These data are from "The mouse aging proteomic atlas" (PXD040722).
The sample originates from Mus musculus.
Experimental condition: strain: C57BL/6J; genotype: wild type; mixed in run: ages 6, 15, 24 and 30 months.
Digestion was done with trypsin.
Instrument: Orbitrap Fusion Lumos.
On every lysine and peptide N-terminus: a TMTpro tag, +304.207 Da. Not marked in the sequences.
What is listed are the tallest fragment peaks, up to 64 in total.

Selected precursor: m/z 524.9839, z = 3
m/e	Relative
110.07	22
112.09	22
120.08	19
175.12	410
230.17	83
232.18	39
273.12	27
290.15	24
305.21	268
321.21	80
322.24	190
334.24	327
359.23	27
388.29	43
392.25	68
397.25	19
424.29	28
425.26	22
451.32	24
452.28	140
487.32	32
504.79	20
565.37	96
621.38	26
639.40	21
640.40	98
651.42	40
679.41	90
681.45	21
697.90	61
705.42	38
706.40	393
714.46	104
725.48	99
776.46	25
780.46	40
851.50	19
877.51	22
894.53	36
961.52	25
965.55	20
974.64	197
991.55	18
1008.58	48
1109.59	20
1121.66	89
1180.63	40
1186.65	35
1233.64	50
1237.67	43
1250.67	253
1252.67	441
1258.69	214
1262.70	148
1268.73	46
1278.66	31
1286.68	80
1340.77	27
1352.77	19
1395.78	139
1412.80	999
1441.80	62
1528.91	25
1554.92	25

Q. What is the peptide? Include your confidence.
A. FLNTAKDR
Match probability: 99%

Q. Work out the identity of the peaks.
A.
- immonium R-NH3, 112.09
- immonium F, 120.08
- y1, 175.12
- y2-NH3, 273.12
- y2, 290.15
- cleaved tag, 305.21
- y4++, 397.25
- a1, 424.29
- b1, 452.28
- y6++, 504.79
- b2, 565.37
- a3, 651.42
- b3, 679.41
- y3-NH3, 705.42
- y4-NH3, 776.46
- b4, 780.46
- b5, 851.50
- y5-NH3, 877.51
- y5, 894.53
- y6-NH3, 991.55
- y6, 1008.58
- y7, 1121.66

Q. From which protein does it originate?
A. Complement C3 (C3, P01027), residues 1210 to 1217.

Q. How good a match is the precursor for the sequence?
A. Compared with the calculated m/z (524.9833), the error amounts to +1.1 ppm.